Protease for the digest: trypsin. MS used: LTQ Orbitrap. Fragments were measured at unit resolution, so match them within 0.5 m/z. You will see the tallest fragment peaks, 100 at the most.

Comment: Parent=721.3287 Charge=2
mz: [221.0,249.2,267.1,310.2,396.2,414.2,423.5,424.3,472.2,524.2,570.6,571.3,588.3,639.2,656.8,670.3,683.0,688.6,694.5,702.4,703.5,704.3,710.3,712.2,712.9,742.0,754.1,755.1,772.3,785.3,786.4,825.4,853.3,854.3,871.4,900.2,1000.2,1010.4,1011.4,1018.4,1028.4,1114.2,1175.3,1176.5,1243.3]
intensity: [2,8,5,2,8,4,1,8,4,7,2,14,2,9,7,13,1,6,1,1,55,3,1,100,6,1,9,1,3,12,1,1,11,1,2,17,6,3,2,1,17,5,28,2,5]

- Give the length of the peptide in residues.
  A total of 11 residues.

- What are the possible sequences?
  EHFQDDVFNER[+6.0201] (near certain)

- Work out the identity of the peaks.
  712.2 (parent-H2O++), 1175.3 (y9), 900.2 (y7), 1028.4 (y8), 571.3 (y4), 670.3 (y5), 785.3 (y6), 853.3 (b7-H2O), 639.2 (b5-H2O), 754.1 (b6-H2O), 249.2 (b2-H2O), 424.3 (y3), 396.2 (b3-H2O), 656.8 (y10++), 524.2 (b4-H2O), 1000.2 (b8-H2O), 1243.3 (b10-H2O), 267.1 (b2), 414.2 (b3), 772.3 (b6), 1010.4 (y8-H2O), 871.4 (b7), 588.3 (y9++), 1176.5 (y9 isotope), 786.4 (y6 isotope), 1018.4 (b8)

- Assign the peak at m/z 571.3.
  That's y4 at m/z 571.3, in other words the last 4 residues (FNER), charge 1+.

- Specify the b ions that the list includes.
  b2, b3, b6, b7 and b8.

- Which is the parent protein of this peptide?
  Nicotinamide phosphoribosyltransferase (Nampt, Q99KQ4), residues 89 to 99.

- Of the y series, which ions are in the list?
  y3, y4, y5, y6, y7, y8, y9 and y10.